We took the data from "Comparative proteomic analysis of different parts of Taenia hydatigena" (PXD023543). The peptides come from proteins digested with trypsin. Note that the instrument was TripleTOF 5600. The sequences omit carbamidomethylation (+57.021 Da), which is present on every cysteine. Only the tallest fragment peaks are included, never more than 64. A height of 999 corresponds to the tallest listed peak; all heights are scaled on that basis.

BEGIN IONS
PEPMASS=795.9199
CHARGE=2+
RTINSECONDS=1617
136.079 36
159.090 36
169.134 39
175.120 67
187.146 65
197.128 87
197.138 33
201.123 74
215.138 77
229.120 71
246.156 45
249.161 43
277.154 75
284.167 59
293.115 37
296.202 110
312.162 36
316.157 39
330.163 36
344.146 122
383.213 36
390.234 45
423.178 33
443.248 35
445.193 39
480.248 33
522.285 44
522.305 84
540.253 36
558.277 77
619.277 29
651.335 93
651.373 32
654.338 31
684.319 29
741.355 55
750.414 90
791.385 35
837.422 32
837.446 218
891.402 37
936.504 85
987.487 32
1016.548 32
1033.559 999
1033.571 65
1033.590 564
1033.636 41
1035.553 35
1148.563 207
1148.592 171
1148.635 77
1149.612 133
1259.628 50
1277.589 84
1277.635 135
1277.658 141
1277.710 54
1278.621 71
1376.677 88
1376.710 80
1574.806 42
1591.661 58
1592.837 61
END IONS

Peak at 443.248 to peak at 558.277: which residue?
The separation is 115.029, consistent with aspartate (D) at residue mass 115.027.

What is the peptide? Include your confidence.
LTVEDPVSVEYIAR, 99%

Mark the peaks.
| m/z | ion |
|---|---|
| 175.120 | y1 |
| 246.156 | y2 |
| 522.305 | y4 |
| 651.335 | y5 |
| 750.414 | y6 |
| 837.446 | y7 |
| 936.504 | y8 |
| 1033.571 | y9 |
| 1148.592 | y10 |
| 1277.635 | y11 |
| 1376.710 | y12 |
| 215.138 | b2 |
| 443.248 | b4 |
| 558.277 | b5 |
| 1016.548 | y9-NH3 |
| 1259.628 | y11-H2O |
| 197.128 | b2-H2O |
| 296.202 | b3-H2O |
| 187.146 | a2 |
| 330.163 | int. TVE |
| 344.146 | int. VED |
| 445.193 | int. TVED |
| 136.079 | imm. Y |

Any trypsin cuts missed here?
No, none.

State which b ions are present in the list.
b2, b4 and b5.